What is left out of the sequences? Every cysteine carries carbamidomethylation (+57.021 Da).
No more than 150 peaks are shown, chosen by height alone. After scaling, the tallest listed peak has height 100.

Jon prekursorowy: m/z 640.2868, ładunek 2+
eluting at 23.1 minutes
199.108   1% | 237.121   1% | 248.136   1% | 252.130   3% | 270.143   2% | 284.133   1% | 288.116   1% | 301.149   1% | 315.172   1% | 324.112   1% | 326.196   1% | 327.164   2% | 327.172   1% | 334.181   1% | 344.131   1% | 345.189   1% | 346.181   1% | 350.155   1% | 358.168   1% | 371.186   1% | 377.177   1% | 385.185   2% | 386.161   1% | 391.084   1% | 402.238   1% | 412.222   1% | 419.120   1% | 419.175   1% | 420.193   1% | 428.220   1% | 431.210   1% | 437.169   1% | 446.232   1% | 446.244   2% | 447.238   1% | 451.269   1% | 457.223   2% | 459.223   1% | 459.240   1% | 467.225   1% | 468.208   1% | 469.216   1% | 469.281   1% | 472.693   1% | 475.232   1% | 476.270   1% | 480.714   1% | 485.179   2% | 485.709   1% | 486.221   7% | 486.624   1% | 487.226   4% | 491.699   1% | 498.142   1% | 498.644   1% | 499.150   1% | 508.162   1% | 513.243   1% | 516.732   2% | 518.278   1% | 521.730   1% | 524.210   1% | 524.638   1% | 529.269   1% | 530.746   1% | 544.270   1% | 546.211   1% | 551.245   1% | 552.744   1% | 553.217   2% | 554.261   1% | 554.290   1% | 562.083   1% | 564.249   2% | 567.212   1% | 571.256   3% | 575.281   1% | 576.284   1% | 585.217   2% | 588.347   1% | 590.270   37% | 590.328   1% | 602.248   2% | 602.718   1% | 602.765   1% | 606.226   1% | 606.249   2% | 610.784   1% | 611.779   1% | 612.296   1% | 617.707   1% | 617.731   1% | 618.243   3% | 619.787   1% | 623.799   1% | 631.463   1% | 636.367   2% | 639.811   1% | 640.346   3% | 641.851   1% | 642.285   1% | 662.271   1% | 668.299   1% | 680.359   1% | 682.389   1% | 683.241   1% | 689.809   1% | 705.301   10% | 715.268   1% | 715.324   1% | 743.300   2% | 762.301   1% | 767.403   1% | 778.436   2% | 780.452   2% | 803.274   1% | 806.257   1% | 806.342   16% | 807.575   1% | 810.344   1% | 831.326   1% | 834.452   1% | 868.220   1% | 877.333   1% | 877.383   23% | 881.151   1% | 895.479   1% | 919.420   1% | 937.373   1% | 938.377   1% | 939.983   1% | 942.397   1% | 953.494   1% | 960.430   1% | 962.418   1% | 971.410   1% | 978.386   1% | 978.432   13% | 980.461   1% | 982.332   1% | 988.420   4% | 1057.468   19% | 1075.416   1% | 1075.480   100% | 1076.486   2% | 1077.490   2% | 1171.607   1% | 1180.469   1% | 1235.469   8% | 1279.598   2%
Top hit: no peptide assigned
Precursor neutral mass: 1278.559 Da

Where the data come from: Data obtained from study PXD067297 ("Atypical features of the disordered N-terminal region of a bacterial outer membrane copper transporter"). organism=Caulobacter vibrioides NA1000. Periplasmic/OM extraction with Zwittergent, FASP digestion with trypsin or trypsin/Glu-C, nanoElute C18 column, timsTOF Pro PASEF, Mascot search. Conditions of this sample: strain: NA1000; medium: PYE. Enzymatic digestion was performed using trypsin. Measured on timsTOF Pro.